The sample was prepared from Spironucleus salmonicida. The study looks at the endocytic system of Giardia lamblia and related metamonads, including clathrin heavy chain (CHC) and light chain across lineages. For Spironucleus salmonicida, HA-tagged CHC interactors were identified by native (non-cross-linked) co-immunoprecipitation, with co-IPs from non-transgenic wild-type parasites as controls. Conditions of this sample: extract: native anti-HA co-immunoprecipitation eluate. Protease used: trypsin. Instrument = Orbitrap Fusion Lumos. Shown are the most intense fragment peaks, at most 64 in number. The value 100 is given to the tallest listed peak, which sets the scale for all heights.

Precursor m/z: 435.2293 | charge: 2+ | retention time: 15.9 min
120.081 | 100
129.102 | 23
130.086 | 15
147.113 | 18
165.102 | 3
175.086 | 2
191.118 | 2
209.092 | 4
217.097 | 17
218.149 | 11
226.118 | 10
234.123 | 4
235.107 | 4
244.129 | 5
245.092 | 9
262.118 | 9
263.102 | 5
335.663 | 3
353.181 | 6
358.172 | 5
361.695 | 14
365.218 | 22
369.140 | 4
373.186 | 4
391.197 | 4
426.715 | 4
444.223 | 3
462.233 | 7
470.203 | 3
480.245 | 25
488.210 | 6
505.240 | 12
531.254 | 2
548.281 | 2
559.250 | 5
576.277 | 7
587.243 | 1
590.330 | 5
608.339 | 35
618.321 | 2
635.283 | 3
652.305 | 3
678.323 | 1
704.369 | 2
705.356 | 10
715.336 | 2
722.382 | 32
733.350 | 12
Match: FNKDFAK (99%)
Modifications: none
Mass error: -0.3 ppm
Intensity explained: 83%
Cleavages seen: 6 of 6
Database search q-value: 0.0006
Neutral mass: 868.444 Da
Stretches of unproven order: none
Explained peaks:
120.081 | 100 <Imm-F>
129.102 | 23 <y1-18>
130.086 | 15 <y1-17>
147.113 | 18 <y1>
165.102 | 3 <none>
175.086 | 2 <none>
191.118 | 2 <none>
209.092 | 4 <none>
217.097 | 17 <none>
218.149 | 11 <y2>
226.118 | 10 <none>
234.123 | 4 <a2>
235.107 | 4 <DF-28 internal>
244.129 | 5 <KD internal>
245.092 | 9 <b2-17>
262.118 | 9 <b2>
263.102 | 5 <DF internal>
335.663 | 3 <none>
353.181 | 6 <y6-17^2+>
358.172 | 5 <NKD internal>
361.695 | 14 <y6^2+>
365.218 | 22 <y3>
369.140 | 4 <none>
373.186 | 4 <b3-17>
391.197 | 4 <KDF internal>
426.715 | 4 <parent-17^2+>
444.223 | 3 <none>
462.233 | 7 <y4-18>
470.203 | 3 <none>
480.245 | 25 <y4>
488.210 | 6 <b4-17>
505.240 | 12 <b4>
531.254 | 2 <none>
548.281 | 2 <none>
559.250 | 5 <none>
576.277 | 7 <none>
587.243 | 1 <none>
590.330 | 5 <y5-18>
608.339 | 35 <y5>
618.321 | 2 <none>
635.283 | 3 <b5-17>
652.305 | 3 <b5>
678.323 | 1 <none>
704.369 | 2 <y6-18>
705.356 | 10 <y6-17>
715.336 | 2 <none>
722.382 | 32 <y6>
733.350 | 12 <none>